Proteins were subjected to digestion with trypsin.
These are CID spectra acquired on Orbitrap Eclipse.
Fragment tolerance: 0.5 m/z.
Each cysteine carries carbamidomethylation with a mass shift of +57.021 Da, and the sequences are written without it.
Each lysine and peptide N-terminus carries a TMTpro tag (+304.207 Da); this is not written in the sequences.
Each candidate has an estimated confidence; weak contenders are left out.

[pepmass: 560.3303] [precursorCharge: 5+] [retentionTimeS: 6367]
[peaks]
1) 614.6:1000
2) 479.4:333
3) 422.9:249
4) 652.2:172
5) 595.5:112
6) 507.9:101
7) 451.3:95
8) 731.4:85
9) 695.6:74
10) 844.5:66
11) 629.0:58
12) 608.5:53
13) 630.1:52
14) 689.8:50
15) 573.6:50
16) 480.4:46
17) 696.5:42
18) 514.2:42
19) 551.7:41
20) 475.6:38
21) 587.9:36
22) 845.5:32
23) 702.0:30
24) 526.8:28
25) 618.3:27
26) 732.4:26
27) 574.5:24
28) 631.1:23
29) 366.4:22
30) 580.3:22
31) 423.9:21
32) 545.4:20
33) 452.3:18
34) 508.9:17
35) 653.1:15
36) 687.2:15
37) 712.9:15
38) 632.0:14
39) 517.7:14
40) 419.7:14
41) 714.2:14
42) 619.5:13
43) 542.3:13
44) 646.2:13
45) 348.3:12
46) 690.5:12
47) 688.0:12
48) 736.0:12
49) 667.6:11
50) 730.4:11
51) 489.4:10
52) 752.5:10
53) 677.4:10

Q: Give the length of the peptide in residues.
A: Its length is 17 residues.

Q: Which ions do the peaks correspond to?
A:
614.6	y11^3
479.4	b6^2
422.9	b5^2
652.2	y12^3
595.5	y10^3
507.9	b7^2 or y8-18^3
451.3	y1
731.4	b4
844.5	b5
845.5	b5 isotope
618.3	b3
732.4	b4 isotope
580.3	y2
452.3	y1 isotope
619.5	b3 isotope

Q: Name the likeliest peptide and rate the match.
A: ELAILLGMLDPAEKDEK
Probability correct: 99%

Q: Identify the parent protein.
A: Peroxiredoxin-6 (PRDX6, P30041), residues 109 to 125.

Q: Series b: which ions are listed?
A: b3, b4, b5 and b6.